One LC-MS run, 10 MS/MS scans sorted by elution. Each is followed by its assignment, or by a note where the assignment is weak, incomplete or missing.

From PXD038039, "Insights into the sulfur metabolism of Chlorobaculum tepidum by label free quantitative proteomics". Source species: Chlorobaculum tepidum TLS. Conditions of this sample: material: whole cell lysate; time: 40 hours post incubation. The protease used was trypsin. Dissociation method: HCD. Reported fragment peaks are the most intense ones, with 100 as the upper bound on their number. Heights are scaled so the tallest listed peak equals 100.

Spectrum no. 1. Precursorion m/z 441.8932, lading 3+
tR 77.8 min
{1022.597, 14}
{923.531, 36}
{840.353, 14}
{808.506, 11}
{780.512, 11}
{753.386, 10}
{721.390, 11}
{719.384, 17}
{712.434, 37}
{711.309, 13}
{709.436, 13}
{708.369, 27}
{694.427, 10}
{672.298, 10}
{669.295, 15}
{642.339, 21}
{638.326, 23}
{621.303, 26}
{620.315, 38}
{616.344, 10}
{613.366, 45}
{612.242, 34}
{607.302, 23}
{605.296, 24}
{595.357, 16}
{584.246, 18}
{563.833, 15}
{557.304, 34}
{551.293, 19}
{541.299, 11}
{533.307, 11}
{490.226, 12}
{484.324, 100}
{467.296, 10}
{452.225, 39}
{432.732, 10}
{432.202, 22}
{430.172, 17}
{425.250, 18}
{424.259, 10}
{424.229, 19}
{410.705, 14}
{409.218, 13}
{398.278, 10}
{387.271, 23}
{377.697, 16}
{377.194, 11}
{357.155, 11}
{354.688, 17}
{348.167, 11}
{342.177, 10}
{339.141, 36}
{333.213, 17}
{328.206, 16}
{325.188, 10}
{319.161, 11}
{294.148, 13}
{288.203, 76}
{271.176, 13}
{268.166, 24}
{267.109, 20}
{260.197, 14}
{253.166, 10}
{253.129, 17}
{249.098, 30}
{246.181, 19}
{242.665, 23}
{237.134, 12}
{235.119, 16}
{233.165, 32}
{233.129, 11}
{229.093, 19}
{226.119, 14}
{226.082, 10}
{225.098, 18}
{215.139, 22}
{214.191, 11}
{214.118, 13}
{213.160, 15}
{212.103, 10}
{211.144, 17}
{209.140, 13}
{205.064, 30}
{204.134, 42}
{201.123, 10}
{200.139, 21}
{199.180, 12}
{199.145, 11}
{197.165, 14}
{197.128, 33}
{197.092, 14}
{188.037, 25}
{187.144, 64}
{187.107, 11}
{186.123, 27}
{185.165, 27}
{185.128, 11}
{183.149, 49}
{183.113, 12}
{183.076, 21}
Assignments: 183.076 b2, 242.665 y4^2, 271.176 y2-NH3, 288.203 y2, 387.271 y3, 425.250 y7^2, 430.172 internal YEH, 467.296 y4-NH3, 484.324 y4, 584.246 a5, 595.357 y5-H2O, 612.242 b5, 613.366 y5, 694.427 y6-H2O, 711.309 b6, 712.434 y6, 840.353 b7
Top candidate: (pyro)-EAYEHVEPVLR
P(correct): 0.70
Not ruled out: -

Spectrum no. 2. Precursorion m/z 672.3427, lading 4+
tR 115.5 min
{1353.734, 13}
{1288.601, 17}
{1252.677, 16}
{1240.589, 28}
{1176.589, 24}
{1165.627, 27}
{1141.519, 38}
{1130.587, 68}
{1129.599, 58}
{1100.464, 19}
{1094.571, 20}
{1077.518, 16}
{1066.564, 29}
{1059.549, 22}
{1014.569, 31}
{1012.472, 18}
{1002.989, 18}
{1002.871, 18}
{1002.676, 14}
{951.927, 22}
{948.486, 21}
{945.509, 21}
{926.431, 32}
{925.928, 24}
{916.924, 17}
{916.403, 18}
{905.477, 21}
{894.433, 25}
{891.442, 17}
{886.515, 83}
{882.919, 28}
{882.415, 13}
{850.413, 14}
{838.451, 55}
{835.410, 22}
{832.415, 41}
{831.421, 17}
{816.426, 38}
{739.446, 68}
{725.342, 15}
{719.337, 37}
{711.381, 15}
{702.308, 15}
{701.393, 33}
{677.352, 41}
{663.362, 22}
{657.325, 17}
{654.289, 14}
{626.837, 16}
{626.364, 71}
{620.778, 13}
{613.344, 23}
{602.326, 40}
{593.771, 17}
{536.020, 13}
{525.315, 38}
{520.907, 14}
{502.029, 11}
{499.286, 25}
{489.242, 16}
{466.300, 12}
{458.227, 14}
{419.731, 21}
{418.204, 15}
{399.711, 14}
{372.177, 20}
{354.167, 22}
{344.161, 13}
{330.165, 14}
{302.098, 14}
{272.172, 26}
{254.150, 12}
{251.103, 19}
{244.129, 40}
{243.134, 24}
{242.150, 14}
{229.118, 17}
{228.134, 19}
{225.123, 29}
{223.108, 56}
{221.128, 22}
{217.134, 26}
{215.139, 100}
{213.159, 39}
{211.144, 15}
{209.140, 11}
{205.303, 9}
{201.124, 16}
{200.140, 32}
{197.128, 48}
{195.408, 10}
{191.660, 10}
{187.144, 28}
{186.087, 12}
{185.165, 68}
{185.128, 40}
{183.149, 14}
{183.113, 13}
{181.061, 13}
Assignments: 344.161 y3-NH3, 419.731 y7^2, 489.242 y4, 499.286 b4, 602.326 y5, 626.837 y11^2, 677.352 y12^2, 701.393 y6, 816.426 b7-H2O, 838.451 y7, 882.919 y16-NH3^2, 891.442 y16^2, 905.477 b8, 1066.564 y9, 1165.627 y10, 1252.677 y11
Top candidate: KQEIFSTAADNQTSVEVHVLQGER
P(correct): 0.90
Not ruled out: -
Modifications: none
Theoretical neutral mass: 2685.3358 Da
Order not fixed by the main ion series: K1-I4, F5-A8, A9-Q12, E16-V17, Q21-R24

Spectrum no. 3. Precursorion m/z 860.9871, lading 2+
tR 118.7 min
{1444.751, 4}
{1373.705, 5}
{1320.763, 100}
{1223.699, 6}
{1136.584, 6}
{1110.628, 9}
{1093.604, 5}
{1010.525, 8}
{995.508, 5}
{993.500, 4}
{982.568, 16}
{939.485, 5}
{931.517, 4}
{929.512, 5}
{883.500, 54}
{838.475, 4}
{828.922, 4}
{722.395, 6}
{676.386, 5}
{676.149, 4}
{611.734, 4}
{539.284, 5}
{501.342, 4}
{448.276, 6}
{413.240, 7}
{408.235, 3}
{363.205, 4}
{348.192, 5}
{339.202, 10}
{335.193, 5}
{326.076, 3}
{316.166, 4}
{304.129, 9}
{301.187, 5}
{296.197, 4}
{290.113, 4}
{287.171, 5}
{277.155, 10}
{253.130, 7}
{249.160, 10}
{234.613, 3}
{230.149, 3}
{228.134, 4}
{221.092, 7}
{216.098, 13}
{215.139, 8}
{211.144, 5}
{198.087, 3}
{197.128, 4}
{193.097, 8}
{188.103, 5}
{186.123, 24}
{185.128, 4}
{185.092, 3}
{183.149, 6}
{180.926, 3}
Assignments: 183.149 internal PI-CO, 186.123 internal GK, 188.103 a2, 197.128 internal VP, 198.087 b2-H2O, 211.144 internal PI, 216.098 b2, 228.134 internal QV, 287.171 internal TGK, 296.197 internal VPV, 339.202 internal PIQ, 539.284 internal PVGGEV, 838.475 b8, 883.500 y9, 982.568 y10, 1093.604 y11-NH3, 1110.628 y11, 1320.763 y13
Top candidate: NTGKPIQVPVGGEVLGR
P(correct): 0.90
Not ruled out: -
Modifications: none
Theoretical neutral mass: 1719.9632 Da
Cleavage: one end was not made by the enzyme
Order not fixed by the main ion series: N1-T2, G3-K4, P5-I6, P9-R17

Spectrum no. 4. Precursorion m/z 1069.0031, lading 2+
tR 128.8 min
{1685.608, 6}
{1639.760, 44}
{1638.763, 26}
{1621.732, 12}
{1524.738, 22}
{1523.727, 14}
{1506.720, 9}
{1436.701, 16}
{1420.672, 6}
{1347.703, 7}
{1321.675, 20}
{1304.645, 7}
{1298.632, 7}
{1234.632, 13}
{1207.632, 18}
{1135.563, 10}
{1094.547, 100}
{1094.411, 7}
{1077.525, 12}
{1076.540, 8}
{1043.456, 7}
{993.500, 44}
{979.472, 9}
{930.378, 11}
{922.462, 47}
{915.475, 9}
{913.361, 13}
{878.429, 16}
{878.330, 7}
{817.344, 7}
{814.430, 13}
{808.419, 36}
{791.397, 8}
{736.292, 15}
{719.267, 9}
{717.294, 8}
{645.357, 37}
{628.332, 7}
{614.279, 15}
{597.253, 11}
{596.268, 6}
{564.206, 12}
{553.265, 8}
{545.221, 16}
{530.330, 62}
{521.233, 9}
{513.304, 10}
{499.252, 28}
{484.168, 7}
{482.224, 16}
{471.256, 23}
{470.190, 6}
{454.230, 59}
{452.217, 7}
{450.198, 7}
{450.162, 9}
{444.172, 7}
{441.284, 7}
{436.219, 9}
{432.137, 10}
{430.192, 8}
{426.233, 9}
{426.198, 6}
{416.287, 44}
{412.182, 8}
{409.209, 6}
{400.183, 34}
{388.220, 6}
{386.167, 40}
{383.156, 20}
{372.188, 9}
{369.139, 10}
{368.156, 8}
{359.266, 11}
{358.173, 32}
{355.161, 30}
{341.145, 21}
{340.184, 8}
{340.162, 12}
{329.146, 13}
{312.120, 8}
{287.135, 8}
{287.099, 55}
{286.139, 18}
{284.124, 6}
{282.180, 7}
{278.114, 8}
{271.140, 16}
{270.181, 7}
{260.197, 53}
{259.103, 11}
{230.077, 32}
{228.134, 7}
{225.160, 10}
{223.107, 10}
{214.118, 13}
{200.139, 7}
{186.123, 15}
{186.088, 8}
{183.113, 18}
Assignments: 186.088 internal AN, 186.123 internal NV-CO, 200.139 internal NI-CO, 214.118 internal NV, 228.134 internal NI, 230.077 internal DN, 260.197 y2, 270.181 internal GVL, 271.140 internal NGV, 278.114 internal NY, 286.139 b3, 287.099 internal GDN, 287.135 internal TAN, 329.146 internal DNV, 359.266 y3, 372.188 a4, 383.156 b4-NH3, 386.167 internal GDNV, 400.183 b4, 416.287 y4, 430.192 internal SDNI, 432.137 internal DSDN, 444.172 internal DNVD, 450.162 internal YDNG, 450.198 internal TANY, 471.256 a5, 482.224 b5-NH3, 499.252 b5, 513.304 y5-NH3, 530.330 y5, 596.268 b6-H2O, 597.253 b6-NH3, 614.279 b6, 628.332 y6-NH3, 645.357 y6, 791.397 y7-NH3, 808.419 y7, 913.361 b9-NH3, 922.462 y8, 930.378 b9, 993.500 y9, 1043.456 b10, 1076.540 y10-H2O, 1077.525 y10-NH3, 1094.547 y10, 1207.632 y11, 1304.645 y12-NH3, 1321.675 y12, 1436.701 y13, 1506.720 y14-NH3, 1523.727 y14, 1524.738 y14+i, 1621.732 y15-NH3, 1638.763 y15, 1639.760 y15+i
Top candidate: IGDNVDSDNITANYDNGVLK
P(correct): 0.99
Not ruled out: -
Modifications: none
Theoretical neutral mass: 2135.9971 Da
Cleavage: one end was not made by the enzyme
Order not fixed by the main ion series: I1-D3, L19-K20

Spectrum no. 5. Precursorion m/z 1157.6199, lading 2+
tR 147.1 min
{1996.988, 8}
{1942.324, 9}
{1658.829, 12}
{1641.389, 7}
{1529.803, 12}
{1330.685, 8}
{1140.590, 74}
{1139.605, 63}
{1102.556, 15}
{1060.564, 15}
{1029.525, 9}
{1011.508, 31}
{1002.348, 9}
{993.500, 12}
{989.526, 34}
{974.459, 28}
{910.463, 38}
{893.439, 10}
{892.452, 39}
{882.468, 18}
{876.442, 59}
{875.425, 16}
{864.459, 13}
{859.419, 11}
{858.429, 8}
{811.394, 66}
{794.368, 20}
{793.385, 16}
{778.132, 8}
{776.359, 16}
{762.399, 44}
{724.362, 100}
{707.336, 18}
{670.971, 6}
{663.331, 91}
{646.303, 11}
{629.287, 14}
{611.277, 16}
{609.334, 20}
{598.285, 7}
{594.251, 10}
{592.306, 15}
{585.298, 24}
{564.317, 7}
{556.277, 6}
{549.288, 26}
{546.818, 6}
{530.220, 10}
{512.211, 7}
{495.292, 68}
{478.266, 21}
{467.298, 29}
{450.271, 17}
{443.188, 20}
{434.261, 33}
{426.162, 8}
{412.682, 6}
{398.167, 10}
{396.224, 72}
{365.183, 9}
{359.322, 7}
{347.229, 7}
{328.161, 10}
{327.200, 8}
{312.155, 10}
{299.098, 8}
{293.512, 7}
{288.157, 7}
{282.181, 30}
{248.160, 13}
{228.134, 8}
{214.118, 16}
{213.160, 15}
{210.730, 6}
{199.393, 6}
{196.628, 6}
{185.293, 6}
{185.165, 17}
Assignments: 185.165 a2, 213.160 b2, 585.298 y5, 793.385 y7-H2O, 794.368 y7-NH3, 811.394 y7, 974.459 y8, 1102.556 y9, 1529.803 y13, 1658.829 y14
Top candidate: IVLDTLESLNLKYPEPSPER picked at isotope +1
P(correct): 0.90
Not ruled out: -
Modifications: none
Theoretical neutral mass: 2312.2264 Da
Order not fixed by the main ion series: I1-V2, L3-L6, S8-L11, P14-E15, P16-R20

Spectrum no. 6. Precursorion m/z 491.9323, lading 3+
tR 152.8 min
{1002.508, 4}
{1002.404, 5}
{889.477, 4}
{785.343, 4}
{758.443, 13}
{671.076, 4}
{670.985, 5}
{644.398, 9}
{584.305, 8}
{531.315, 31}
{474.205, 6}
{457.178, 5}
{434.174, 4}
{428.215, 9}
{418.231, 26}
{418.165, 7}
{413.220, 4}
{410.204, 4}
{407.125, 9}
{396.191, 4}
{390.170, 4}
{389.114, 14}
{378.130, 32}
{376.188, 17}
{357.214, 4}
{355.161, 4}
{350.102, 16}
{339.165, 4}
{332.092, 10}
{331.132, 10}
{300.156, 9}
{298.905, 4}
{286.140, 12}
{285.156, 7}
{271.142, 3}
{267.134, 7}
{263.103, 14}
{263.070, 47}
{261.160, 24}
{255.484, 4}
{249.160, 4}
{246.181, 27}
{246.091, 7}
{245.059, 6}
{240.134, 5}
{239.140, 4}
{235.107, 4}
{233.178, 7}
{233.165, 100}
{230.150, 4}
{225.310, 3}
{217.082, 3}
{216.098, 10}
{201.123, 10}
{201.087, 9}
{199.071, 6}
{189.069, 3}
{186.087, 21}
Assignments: 186.087 b2, 246.181 y2, 285.156 b3, 286.140 internal IGD, 300.156 internal VAE, 339.165 b4-NH3, 418.231 y4, 474.205 internal EVMN, 531.315 y5, 584.305 b6, 644.398 y6, 758.443 y7, 889.477 y8
Top candidate: ANVAEVMNIIGDVK picked at isotope +1
P(correct): 0.99
Not ruled out: -
Modifications: none
Theoretical neutral mass: 1471.7705 Da
Order not fixed by the main ion series: A1-N2, A4-V6, G11-D12, V13-K14

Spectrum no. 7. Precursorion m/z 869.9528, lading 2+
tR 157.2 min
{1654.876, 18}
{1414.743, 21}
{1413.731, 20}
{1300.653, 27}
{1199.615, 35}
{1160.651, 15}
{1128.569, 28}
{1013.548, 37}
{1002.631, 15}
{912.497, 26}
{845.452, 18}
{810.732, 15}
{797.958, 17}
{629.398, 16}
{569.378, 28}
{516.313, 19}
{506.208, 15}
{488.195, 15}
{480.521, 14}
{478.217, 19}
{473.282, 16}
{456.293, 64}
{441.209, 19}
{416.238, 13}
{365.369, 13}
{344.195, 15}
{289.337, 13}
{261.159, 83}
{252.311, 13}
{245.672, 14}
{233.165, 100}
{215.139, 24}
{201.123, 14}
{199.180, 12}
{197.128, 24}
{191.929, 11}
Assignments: 233.165 a2, 261.159 b2, 456.293 y4, 569.378 y5, 845.452 y7, 912.497 y8-CH4SO, 1013.548 y9-CH4SO, 1128.569 y10-CH4SO, 1199.615 y11-CH4SO, 1300.653 y12-CH4SO
Top candidate: IFLTADTMM(ox)ELPLAR picked at isotope +1
P(correct): 0.65
Not ruled out: -

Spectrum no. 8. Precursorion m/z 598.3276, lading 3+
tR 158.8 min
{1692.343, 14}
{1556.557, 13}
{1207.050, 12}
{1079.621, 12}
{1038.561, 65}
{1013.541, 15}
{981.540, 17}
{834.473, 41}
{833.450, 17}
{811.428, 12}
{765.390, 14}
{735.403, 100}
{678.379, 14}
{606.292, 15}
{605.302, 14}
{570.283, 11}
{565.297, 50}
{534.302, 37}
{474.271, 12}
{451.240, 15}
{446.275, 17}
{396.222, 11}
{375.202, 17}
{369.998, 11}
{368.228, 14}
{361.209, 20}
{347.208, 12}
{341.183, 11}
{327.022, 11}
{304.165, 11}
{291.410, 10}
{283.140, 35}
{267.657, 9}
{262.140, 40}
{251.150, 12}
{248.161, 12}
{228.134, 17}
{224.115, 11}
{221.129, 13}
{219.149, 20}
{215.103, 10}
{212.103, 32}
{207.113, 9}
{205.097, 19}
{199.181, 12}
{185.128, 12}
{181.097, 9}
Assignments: 185.128 internal AI, 205.097 internal GF, 212.103 internal PN, 215.103 internal VD, 228.134 internal GLG, 262.140 y2, 283.140 internal PNA, 304.165 internal GFV, 341.183 b4-H2O, 361.209 y3, 375.202 internal GLGF, 396.222 internal PNAI, 565.297 y5, 570.283 b6, 678.379 y6, 735.403 y7, 811.428 b9, 834.473 y8, 981.540 y9, 1038.561 y10
Top candidate: VASTPNAIGFVGLGFVDK picked at isotope +1
P(correct): 0.99
Not ruled out: -
Modifications: none
Theoretical neutral mass: 1790.9567 Da
Order not fixed by the main ion series: V1-N6, A7-I8, G14-F15, D17-K18

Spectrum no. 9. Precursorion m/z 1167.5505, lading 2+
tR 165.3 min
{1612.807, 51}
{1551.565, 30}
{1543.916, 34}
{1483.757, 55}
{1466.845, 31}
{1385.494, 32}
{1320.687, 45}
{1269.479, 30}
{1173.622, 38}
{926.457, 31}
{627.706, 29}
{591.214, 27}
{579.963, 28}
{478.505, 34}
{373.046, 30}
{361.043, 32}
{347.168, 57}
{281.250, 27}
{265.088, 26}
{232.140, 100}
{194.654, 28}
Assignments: 232.140 y2, 347.168 y3, 1173.622 y11, 1320.687 y12, 1483.757 y13, 1612.807 y14
Top candidate: AYGDPAFEYFGINTSQLIN(deam)GR
P(correct): 0.90
Not ruled out: -
Modifications: deamidation on N19
Theoretical neutral mass: 2333.0964 Da
Order not fixed by the main ion series: A1-F7, G11-I18, G20-R21

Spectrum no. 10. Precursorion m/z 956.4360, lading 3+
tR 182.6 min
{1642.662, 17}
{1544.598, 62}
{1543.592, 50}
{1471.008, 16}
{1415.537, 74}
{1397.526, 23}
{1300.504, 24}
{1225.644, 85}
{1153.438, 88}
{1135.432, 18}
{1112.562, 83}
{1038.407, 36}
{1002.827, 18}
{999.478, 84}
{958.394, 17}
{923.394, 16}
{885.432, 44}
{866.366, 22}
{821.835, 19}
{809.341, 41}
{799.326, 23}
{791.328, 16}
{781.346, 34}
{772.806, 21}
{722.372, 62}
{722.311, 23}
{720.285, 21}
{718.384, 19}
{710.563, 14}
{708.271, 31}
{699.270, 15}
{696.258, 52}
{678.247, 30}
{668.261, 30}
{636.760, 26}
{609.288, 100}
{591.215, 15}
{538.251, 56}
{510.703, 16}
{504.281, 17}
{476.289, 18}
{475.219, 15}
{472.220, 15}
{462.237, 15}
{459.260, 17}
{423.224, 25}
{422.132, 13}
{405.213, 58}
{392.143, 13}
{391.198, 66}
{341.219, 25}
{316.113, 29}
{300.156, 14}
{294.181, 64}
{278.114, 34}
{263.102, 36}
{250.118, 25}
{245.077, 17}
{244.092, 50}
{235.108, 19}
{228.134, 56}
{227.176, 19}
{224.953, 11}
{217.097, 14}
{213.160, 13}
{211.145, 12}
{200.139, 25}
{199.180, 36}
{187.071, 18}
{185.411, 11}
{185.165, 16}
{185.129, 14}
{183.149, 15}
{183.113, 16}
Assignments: 185.129 internal LA, 185.165 internal VI-CO, 187.071 internal AD, 199.180 internal II-CO, 200.139 internal QV-CO, 213.160 internal VI, 227.176 internal II, 228.134 internal QV, 235.108 internal DF-CO, 244.092 internal DQ, 245.077 internal DE, 250.118 internal NY-CO, 263.102 internal DF, 278.114 internal NY, 294.181 y2, 300.156 internal LAD, 316.113 internal ADE, 341.219 internal QVI, 391.198 internal INY, 392.143 internal DEF, 405.213 y3-H2O, 423.224 y3, 462.237 internal NYLA, 504.281 internal IINY, 510.703 b11-H2O^2, 538.251 y4, 609.288 y5, 668.261 a7, 678.247 b7-H2O, 696.258 b7, 699.270 b14-H2O^2, 708.271 b14^2, 722.372 y6, 781.346 a8, 791.328 b8-H2O, 809.341 b8, 821.835 b16^2, 866.366 b9, 885.432 y7, 923.394 b10, 999.478 y8, 1038.407 b11, 1112.562 y9, 1135.432 b12-H2O, 1153.438 b12, 1225.644 y10, 1300.504 b13, 1397.526 b14-H2O, 1415.537 b14, 1543.592 b15, 1544.598 b15+i, 1642.662 b16
Top candidate: STDGD(-h2o)THLGGDDFDQVIINYLADEFK
P(correct): 0.20
Not ruled out: STDGDT(-h2o)HLGGDDFDQVIINYLADEFK (0.20); STD(-h2o)GDTHLGGDDFDQVIINYLADEFK (0.20); ST(-h2o)DGDTHLGGDDFDQVIINYLADEFK (0.20)